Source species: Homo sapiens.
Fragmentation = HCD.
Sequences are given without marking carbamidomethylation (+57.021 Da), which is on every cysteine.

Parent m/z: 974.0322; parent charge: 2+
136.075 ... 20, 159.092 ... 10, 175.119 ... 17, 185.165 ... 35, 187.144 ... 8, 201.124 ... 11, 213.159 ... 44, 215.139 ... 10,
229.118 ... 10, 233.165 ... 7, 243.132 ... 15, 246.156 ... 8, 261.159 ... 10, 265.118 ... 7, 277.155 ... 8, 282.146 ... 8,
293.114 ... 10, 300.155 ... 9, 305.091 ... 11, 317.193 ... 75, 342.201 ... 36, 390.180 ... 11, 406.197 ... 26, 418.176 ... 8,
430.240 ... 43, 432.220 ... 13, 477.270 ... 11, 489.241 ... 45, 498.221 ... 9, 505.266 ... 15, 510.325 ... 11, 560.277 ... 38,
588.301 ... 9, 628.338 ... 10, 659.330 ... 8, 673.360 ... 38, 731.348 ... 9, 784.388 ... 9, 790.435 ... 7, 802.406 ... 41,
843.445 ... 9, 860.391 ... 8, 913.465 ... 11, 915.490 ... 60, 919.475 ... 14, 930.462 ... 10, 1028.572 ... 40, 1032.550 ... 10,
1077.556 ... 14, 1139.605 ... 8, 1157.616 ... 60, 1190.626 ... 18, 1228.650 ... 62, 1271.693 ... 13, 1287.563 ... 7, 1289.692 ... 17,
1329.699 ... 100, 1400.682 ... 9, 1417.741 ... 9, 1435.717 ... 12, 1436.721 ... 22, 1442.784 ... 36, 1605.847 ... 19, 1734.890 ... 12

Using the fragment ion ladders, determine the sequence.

A neutral mass of 1946.050 Da follows from the precursor at m/z 974.0322 with charge 2+.

Reading from the C-terminal end, the y series starts at water plus a proton (19.018):
y1 175.119: +156.101 = R
y2 246.156: +71.037 = A
y3 317.193: +71.037 = A
y4 432.220: +115.027 = perhaps D
y5 489.241: +57.021 = G
y6 560.277: +71.036 = A
y7 673.360: +113.083 = L/I
y8 802.406: +129.046 = E
y9 915.490: +113.084 = L/I
y10 1028.572: +113.082 = L/I
y11 1157.616: +129.044 = E
y12 1228.650: +71.034 = A
y13 1329.699: +101.049 = T
y14 1442.784: +113.085 = L/I
y15 1605.847: +163.063 = Y
y16 1734.890: +129.043 = E
Delta (MH+ - last y): 212.17 = possibly L/I + V

b series, N-terminal end first, starting from the mass of a proton (1.007):
b2 213.159: +212.152 = possibly L/I + V
b3 342.201: +129.042 = E
b4 505.266: +163.065 = Y
b ion 790.435: +285.169 = a gap of unknown composition
b ion 919.475: +129.040 = E

Putting the steps together: [212.152 Da]EYLTAELLELAG[115.027 Da]AAR. This is not a full sequence. Read L as L or I.

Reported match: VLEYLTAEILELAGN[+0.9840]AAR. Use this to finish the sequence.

VL weighs 212.152, for the gap of 212.152.
N[+0.9840] weighs 115.027, for the gap of 115.027.
Calculated mass 1946.036 Da; observed 1946.050 Da.

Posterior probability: 99%
Fragment assignments: 175.119 (y1), 246.156 (y2), 317.193 (y3), 432.220 (y4), 489.241 (y5), 560.277 (y6), 673.360 (y7), 802.406 (y8), 915.490 (y9), 1028.572 (y10), 1157.616 (y11), 1228.650 (y12), 1329.699 (y13), 1442.784 (y14), 1605.847 (y15), 1734.890 (y16), 213.159 (b2), 342.201 (b3), 505.266 (b4), 790.435 (b7), 919.475 (b8), 784.388 (y8-18), 1139.605 (y11-18), 185.165 (a2), 477.270 (a4), 187.144 (int LT-28), 215.139 (int LT), 243.132 (int LE), 265.118 (int EY-28), 277.155 (int YL), 293.114 (int EY), 406.197 (int LEY), 136.075 (Imm-Y)